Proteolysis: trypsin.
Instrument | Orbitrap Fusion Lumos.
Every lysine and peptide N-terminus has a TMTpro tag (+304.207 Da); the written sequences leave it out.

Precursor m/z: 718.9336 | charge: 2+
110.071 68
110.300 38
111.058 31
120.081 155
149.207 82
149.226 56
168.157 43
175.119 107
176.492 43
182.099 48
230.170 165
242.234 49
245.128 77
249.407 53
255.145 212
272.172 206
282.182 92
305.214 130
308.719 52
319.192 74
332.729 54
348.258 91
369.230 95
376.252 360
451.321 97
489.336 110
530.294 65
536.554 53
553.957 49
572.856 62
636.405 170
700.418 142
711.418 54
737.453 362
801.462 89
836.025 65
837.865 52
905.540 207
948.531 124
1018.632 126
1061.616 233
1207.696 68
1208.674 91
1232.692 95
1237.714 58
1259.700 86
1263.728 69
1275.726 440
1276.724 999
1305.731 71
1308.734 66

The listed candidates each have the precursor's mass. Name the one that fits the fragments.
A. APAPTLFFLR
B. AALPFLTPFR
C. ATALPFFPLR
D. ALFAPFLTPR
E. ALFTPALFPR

E, ALFTPALFPR. The number of matched b and y ions is 3 for A, 4 for B, 4 for C, 8 for D and 12 for E.

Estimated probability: 99%
What each peak is:
mz,ion
737.453,b4
376.252,b1
1061.616,y9
255.145,y2-NH3
905.540,b6
272.172,y2
636.405,b3
120.081,imm F
700.418,y6
305.214,cleaved tag
1018.632,b7
948.531,y8
489.336,b2
175.119,y1
282.182,internal PAL
348.258,a1
801.462,y7
245.128,internal FP